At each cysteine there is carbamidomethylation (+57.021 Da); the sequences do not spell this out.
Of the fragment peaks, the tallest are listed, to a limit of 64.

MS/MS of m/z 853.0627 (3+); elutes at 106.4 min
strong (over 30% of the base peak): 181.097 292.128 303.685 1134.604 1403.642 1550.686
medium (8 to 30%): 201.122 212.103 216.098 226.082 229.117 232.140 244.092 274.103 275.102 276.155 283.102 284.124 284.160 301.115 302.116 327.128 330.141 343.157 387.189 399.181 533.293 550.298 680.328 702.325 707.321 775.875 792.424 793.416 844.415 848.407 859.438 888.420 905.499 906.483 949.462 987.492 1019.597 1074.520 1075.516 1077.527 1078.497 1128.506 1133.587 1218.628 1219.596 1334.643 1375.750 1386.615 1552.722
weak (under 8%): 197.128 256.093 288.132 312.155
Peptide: YQWDLTSIFPNDQTWEKEEK (confidence 90%)
PTMs: none
Formula: C117H165N27O38
Mass error: -5.7 ppm
Cleavages seen: 7 of 19
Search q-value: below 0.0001
Protein's organism: Streptococcus mutans
Identified fragments: b2-NH3 (275.102); y2 (276.155); b2 (292.128); PND internal (327.128); y3-H2O (387.189); y4 (533.293); y11^2 (702.325); y6 (848.407); y7 (949.462); y8 (1077.527); y11-NH3 (1386.615); y11 (1403.642)

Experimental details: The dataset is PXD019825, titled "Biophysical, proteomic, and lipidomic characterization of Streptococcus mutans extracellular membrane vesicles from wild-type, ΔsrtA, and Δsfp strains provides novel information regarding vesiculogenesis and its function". Sample origin: Streptococcus mutans serotype C. Sample conditions: material: cytoplasmic membrane; medium: Terleckyj defined medium; genotype: wild type. enzyme=trypsin. Spectra from Q Exactive HF.